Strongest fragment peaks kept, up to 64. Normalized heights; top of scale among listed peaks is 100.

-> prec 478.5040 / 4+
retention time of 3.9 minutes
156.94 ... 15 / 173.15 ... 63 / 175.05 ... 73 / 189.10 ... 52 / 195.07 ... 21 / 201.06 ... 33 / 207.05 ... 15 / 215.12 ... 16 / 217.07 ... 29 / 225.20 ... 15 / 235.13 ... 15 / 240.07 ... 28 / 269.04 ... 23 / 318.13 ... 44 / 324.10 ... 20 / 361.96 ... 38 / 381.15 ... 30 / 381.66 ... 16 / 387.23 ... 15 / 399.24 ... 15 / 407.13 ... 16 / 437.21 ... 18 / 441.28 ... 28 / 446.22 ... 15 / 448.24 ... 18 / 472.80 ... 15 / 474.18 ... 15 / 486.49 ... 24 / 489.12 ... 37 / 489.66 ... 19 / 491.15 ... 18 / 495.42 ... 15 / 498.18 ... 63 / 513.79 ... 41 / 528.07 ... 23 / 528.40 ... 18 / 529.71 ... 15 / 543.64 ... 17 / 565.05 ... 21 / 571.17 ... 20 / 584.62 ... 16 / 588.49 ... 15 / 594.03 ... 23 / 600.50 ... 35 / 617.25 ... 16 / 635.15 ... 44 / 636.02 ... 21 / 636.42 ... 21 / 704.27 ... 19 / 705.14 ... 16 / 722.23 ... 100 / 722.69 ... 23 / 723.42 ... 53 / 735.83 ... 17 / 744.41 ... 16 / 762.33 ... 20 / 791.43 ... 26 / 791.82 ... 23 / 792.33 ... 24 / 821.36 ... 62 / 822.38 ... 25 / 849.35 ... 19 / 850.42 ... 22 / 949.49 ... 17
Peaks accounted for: 175.05 y1 +R, 498.18 y4 +GHE, 635.15 y5 +H, 318.13 y5^2+, 722.23 y6 +S, 821.36 y7 +V, 949.49 y8 +K, 543.64 y9^2+ +H, 791.43 y13^2+, 201.06 b2 +LS, 735.83 b13^2+, 617.25 y5-H2O, 704.27 y6-H2O, 472.80 b8-H2O^2+, 173.15 a2, 474.18 precursor-H2O^4+, 636.02 y5 13C, 822.38 y7 13C
Candidate sequences:
1. LSELERPHKVSHGHER [0.99]
Elemental formula: C81H131N29O25; Monoisotopic mass: 1909.9871 Da; Precursor error: -0.1 ppm; Share of listed intensity explained: 39%; Bonds covered: 10 of 15; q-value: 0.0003; Taxon: Homo sapiens

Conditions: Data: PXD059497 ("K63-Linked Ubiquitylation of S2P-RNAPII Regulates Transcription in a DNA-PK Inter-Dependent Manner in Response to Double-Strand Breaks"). Derived from Homo sapiens. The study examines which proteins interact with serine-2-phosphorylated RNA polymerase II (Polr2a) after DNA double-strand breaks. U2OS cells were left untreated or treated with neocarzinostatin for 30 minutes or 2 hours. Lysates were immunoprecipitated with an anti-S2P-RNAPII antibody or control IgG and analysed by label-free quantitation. Sample conditions: strain: U2OS; material: cell lysate immunoprecipitate; treatment: untreated control; antibody: control IgG; extract: immunoprecipitation, on-bead digestion. enzyme=trypsin. Instrument used: Orbitrap Fusion Lumos. Fragmentation used: HCD. Low-resolution MS/MS; allow 0.5 m/z on fragment masses.